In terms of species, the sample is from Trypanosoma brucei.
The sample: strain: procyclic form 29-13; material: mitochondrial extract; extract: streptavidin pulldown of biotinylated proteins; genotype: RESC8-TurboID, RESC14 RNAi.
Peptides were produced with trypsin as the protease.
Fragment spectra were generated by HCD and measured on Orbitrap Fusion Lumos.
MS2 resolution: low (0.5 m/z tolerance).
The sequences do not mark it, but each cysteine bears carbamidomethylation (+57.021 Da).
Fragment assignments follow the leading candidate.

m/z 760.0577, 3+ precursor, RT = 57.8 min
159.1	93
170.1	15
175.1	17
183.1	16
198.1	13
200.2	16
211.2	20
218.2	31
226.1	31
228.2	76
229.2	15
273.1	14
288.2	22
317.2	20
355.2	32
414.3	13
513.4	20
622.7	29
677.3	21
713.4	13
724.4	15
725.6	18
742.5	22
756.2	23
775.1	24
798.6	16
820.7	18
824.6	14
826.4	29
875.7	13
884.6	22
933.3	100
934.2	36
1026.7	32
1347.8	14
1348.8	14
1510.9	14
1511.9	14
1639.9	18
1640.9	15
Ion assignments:
y2+	218.2
y3+	317.2
y5+	513.4
y7+	798.6
y9+	1026.7
y12+	1347.8
y13+	1510.9
y13++	756.2
y14+	1639.9
y14++	820.7
y15++	884.6
y16++	933.3
b2+	228.2
b3+	414.3
y15-H2O++	875.7
b2-NH3+	211.2
a2+ or y2-H2O+	200.2
y16+++ or y11-NH3++	622.7
imm(W)	159.1
y13+ iso1	1511.9
y14+ iso1	1640.9
Call: INWPQEYSSFIDREPVVAK (near certain, 99%)
Mods: none; Formula: C105H156N26O31; Monoisotopic mass: 2277.1430 Da; Precursor error: +3.6 ppm; From protein: Uncharacterized protein (Tb05.26K5.220, Q57ZW9)